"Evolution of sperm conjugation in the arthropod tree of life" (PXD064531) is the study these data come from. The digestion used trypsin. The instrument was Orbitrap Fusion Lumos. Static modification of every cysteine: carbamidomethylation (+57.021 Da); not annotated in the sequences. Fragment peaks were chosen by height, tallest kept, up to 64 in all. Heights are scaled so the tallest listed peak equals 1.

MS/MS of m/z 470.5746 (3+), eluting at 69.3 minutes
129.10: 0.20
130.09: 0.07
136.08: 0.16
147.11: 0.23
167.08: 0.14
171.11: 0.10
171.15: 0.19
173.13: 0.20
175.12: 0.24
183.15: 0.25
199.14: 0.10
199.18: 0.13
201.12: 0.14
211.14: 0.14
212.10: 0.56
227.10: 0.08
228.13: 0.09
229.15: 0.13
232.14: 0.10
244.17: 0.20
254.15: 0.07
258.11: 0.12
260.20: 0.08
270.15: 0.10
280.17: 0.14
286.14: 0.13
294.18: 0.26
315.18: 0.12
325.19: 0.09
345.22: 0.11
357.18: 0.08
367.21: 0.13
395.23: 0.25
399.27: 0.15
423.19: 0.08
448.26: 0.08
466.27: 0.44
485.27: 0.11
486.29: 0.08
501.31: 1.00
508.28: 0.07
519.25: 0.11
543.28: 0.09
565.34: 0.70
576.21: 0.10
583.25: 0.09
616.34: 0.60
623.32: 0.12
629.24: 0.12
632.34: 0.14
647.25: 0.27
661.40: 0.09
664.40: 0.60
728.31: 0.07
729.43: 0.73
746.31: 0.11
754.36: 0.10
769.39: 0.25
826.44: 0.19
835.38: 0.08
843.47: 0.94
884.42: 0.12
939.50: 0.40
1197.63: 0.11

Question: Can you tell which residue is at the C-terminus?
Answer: Lysine [K].

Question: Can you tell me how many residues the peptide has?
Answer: Length: 14 residues.

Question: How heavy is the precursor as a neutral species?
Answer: 1408.702 Da. Working: subtract the proton mass 1.00728 from the m/z, then multiply by 3.

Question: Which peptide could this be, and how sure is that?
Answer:
1. GDM[Oxidation]QGAAVVVATFK (99%)

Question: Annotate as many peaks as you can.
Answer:
m/z 565.34: y5
m/z 664.40: y6
m/z 466.27: y4
m/z 647.25: b7
m/z 294.18: y2
m/z 395.23: y3
m/z 147.11: y1
m/z 129.10: y1-H2O
m/z 629.24: b7-H2O
m/z 746.31: b8
m/z 576.21: b6
m/z 583.25: b7-CH4SO
m/z 448.26: y4-H2O
m/z 130.09: y1-NH3
m/z 728.31: b8-H2O

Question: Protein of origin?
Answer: Cytosol aminopeptidase (g.22071, A0A1B6F9Z0, Cuerna arida), residues 324 to 337; it is shared, with other genes numbering 2.

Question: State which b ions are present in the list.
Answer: b6, b7 and b8.

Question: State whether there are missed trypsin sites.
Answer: No missed sites.